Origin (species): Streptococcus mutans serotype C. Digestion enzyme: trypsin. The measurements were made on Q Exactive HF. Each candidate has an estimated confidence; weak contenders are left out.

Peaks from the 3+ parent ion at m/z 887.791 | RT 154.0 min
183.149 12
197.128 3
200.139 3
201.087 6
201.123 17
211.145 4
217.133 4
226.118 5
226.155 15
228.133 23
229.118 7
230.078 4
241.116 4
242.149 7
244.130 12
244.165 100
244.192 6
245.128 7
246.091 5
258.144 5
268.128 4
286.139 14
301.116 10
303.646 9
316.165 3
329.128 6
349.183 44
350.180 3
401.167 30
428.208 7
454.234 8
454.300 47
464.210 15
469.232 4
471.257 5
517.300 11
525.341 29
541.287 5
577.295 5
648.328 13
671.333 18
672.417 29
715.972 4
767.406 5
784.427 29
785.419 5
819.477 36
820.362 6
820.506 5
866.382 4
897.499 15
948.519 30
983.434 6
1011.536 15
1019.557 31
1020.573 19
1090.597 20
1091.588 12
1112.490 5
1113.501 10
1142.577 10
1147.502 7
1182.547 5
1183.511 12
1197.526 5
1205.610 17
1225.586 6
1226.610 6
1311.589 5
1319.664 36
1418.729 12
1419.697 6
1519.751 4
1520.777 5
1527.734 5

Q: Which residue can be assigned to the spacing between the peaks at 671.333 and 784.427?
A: Gap 113.094: leucine or isoleucine (L/I), residue mass 113.084.

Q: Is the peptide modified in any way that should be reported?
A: No modifications to list.

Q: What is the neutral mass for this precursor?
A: That works out to 2660.351 Da: (m/z − 1.00728) × 3.

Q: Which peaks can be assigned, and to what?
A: 244.165 y2 +PK | 454.300 y4 +PI | 525.341 y5 +A | 672.417 y6 +F | 819.477 y7 +F | 948.519 y8 +E | 1019.557 y9 +A | 1090.597 y10 +A | 1205.610 y11 +D | 1319.664 y12 +N | 1418.729 y13 +V | 1519.751 y14 +T | 244.130 b2 +DK | 471.257 b4 +NI | 671.333 b6 +AE | 784.427 b7 +I | 897.499 b8 +L | 1011.536 b9 +N | 1142.577 b10 +M | 226.155 y2-H2O | 226.118 b2-H2O | 454.234 b4-NH3 | 767.406 b7-NH3 | 1226.610 b11-NH3 | 183.149 int. PI-CO | 200.139 int. NI-CO | 201.087 int. AE | 201.123 int. TV | 211.145 int. PI | 228.133 int. NI | 230.078 int. ND | 246.091 int. NM | 301.116 int. NDA | 316.165 int. FAP

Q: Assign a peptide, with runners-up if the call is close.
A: DKNIAEILNMTVNDAAEFFAPIPK (confidence 0.99)

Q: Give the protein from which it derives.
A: UvrABC system protein A (uvrA, P72481), residues 782 to 805.

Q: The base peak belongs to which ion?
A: The m/z 244.165 peak is y2, meaning the last 2 residues (PK), charge 1+.

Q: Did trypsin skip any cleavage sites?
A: 1 left uncut: after K2.

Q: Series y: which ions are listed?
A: y2, y4, y5, y6, y7, y8, y9, y10, y11, y12, y13 and y14.